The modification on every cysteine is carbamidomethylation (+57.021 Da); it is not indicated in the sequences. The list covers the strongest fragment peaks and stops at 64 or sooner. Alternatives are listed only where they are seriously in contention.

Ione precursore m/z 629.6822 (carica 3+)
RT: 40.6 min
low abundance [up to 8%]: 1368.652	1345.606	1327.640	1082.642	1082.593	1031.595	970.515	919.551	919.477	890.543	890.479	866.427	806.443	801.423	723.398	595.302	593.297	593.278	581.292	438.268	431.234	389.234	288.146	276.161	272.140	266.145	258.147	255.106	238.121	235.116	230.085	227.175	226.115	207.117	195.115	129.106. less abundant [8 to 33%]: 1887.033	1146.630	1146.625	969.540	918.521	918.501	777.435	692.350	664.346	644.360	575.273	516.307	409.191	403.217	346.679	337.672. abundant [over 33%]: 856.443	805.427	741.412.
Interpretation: DRHPSVILIDPPASIEK, secure, 99%
Precursor mass error: -0.7 ppm; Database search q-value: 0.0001; Observed mass: 1886.025 Da
Marked peaks: 741.412 (y7) | 856.443 (y8) | 805.427 (b7) | 692.350 (b6) | 918.521 (b8) | 644.360 (y6) | 969.540 (y9) | 664.346 (a6) | 1887.033 (parent) | 409.191 (b3) | 777.435 (a7) | 337.672 (b6-H2O++) | 1146.625 (b10) | 403.217 (b7++) | 516.307 (b9++) | 575.273 (b5-H2O) | 346.679 (b6++) | 389.234 (y3) | 593.278 (b5) | 255.106 (b2-NH3) | 723.398 (y7-H2O) | 1031.595 (b9) | 227.175 (IL internal) | 235.116 (HP internal) | 258.147 (y2-H2O) | 272.140 (b2) | 806.443 (b15++) | 1082.593 (y10)

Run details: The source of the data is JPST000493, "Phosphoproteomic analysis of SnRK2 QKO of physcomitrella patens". The sample: organism: Physcomitrella patens. Digestion was done with trypsin. The data come from TripleTOF 5600.